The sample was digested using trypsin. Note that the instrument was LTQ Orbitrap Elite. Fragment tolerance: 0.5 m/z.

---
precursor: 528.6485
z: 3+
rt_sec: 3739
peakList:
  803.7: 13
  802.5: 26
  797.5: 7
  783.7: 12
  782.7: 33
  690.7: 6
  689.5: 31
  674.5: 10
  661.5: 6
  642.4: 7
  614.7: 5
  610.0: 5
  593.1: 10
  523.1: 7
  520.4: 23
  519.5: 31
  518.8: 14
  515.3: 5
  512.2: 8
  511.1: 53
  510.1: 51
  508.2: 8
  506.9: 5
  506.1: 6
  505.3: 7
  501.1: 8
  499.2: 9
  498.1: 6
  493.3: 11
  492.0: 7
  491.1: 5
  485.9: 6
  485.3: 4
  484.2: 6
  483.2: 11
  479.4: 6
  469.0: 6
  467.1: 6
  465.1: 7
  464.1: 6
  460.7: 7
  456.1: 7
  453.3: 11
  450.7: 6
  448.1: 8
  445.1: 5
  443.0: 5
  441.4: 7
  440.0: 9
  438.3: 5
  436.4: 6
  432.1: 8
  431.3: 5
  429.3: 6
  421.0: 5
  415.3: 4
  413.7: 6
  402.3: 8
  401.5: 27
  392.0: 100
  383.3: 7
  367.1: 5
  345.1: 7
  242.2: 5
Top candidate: KFGGEAVIPGNIILR (0.90)
Mods: none
Precursor mass error: +2.6 ppm
Intensity explained: 37%
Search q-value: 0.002
Neutral mass: 1582.924 Da
Order not shown by the fragments: K1-E5, A6-V7, P9-I12, I13-R15
Assignments: y3 (401.5) | y7 (782.7) | y7++ (392.0) | b5 (519.5) | b7 (689.5) | b8 (802.5) | b7 iso1 (690.7) | y7 iso1 (783.7) | b8 iso1 (803.7)